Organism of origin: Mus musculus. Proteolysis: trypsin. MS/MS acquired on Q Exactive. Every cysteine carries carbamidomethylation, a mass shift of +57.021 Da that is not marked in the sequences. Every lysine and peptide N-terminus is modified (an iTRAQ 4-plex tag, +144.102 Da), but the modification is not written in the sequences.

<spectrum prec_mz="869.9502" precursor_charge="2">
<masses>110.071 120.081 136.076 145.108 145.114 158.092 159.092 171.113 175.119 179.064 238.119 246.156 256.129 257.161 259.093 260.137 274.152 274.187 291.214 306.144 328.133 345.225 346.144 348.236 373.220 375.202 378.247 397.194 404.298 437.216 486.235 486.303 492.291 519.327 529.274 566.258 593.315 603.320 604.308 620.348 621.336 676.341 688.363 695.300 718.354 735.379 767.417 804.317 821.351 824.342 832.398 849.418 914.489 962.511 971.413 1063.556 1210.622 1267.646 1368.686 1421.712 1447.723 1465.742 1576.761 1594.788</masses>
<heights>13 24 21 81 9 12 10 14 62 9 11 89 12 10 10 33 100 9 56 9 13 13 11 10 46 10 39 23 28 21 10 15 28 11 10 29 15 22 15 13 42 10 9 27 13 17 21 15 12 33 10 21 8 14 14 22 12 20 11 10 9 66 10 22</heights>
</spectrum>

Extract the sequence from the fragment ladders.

Neutral precursor mass: 1737.886 Da, from m/z 869.9502 at charge 2+.

y ladder, read from the C-terminal end, beginning with water plus a proton (19.018):
y1 175.119: +156.101 = R
y2 274.187: +99.068 = V
y? 621.336: +347.149 = an unassigned stretch
y? 735.379: +114.043 = N
y? 849.418: +114.039 = N
y? 962.511: +113.093 = L/I
y? 1063.556: +101.045 = T
y? 1210.622: +147.066 = F
y? 1267.646: +57.024 = G
y? 1368.686: +101.040 = T
y? 1465.742: +97.056 = P
From the last y ion up to MH+: 273.15 = E with the terminal +144.10

We read the b series from the N-terminus, starting from a proton (1.007):
b1 274.152: +273.145 = E with the terminal +144.10
b? 529.274: +255.122 = an unassigned stretch
b? 676.341: +147.067 = F

Sequence with mass gaps: EPTGFTLNN[347.149 Da]VR. I and L are not distinguished.

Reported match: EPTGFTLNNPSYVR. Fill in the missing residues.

PSY accounts for the 347.149 gap (calc. 347.148).
The peptide's calculated mass is 1737.881 Da.

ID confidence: 0.99
Assignments: b(1) (274.152); a(1) (246.156); cleaved tag (145.108); y(13) (1465.742); y(1) (175.119); y(5) (621.336); imm F (120.081); y(5)-H2O (603.320); y(9) (1063.556); imm Y (136.076); y(7) (849.418); y(11) (1267.646); y(6) (735.379); y(5)-NH3 (604.308); y(8) (962.511); y(6)-NH3 (718.354); y(10) (1210.622); y(1)-NH3 (158.092); int(PTG) (256.129); y(12) (1368.686); int(PTG-H2O) (238.119); b(4) (529.274); y(2)-NH3 (257.161); y(7)-NH3 (832.398); b(5) (676.341); y(2) (274.187); int(TGF) (306.144)